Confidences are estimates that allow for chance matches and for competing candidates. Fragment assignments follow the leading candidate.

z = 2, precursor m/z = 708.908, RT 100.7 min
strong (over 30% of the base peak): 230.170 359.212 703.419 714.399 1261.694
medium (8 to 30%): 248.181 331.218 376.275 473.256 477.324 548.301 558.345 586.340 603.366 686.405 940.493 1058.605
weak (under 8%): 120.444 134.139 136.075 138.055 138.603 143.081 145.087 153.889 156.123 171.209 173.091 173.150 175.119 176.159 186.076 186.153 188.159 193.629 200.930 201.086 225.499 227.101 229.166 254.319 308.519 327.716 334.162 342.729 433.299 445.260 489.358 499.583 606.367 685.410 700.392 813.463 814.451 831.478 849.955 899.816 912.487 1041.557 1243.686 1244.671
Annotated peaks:
- int(PE), 227.101
- tag ion, 230.170
- a1, 331.218
- b1, 359.212
- y1, 376.275
- a2, 445.260
- b2, 473.256
- y2, 477.324
- a3, 558.345
- b3, 586.340
- y3, 606.367
- y4-H2O, 685.410
- a4, 686.405
- precursor-NH3(2+), 700.392
- y4, 703.419
- b4, 714.399
- y5-H2O, 813.463
- y5-NH3, 814.451
- y5, 831.478
- b6, 940.493
- y7, 1058.605
Match: [TMT6plex]-ENLQPETK[TMT6plex] (99%)
Monoisotopic mass: 1415.8026 Da; Matched intensity: 74%; Backbone bonds with an ion: 7 of 7; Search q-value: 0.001; Source protein: Collagen alpha-1(XII) chain (COL12A1, Q99715); Measured neutral mass: 1415.801 Da

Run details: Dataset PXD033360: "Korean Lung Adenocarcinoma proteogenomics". Derived from Homo sapiens. Sample details: material: lung tissue; clinical group: never-smoker lung adenocarcinoma without EGFR or ALK alteration; extract: tryptic peptides, high-pH reversed-phase fraction, global proteome; fraction: 1. Peptides were produced with trypsin as the protease. The fragmentation method was HCD, and the measurements were made on Q Exactive.